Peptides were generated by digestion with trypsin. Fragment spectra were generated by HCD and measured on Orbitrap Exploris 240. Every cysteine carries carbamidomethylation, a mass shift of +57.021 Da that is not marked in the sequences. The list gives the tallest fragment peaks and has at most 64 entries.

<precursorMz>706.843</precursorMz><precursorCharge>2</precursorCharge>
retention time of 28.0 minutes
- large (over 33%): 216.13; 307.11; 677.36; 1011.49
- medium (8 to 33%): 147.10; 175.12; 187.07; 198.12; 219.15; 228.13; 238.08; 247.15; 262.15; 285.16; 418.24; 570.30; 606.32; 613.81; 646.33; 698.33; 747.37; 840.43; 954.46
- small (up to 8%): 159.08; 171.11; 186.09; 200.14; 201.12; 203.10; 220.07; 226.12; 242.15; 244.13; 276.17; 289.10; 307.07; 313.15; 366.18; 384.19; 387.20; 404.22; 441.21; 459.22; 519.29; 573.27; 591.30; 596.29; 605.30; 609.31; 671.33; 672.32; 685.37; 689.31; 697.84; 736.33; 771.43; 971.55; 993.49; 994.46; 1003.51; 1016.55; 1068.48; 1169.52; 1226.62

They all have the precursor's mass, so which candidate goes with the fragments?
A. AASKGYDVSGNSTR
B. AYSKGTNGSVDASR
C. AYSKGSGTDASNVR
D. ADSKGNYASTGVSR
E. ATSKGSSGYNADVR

D

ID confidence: confident, 99%
Interpreted peaks:
159.08	a2
175.12	y1
187.07	b2
198.12	int. SK-H2O
216.13	int. SK
226.12	int. GVS-H2O
244.13	int. GVS
262.15	y2
384.19	b4-H2O
387.20	int. SKGN
418.24	y4
441.21	b5-H2O
459.22	b5
519.29	y5
570.30	y11 2+
573.27	b6
605.30	y12-NH3 2+
606.32	y6
613.81	y12 2+
671.33	y13 2+
677.36	y7
697.84	precursor-H2O 2+
698.33	precursor-NH3 2+
736.33	b7
840.43	y8
954.46	y9
993.49	y10-H2O
994.46	y10-NH3
1011.49	y10
1226.62	y12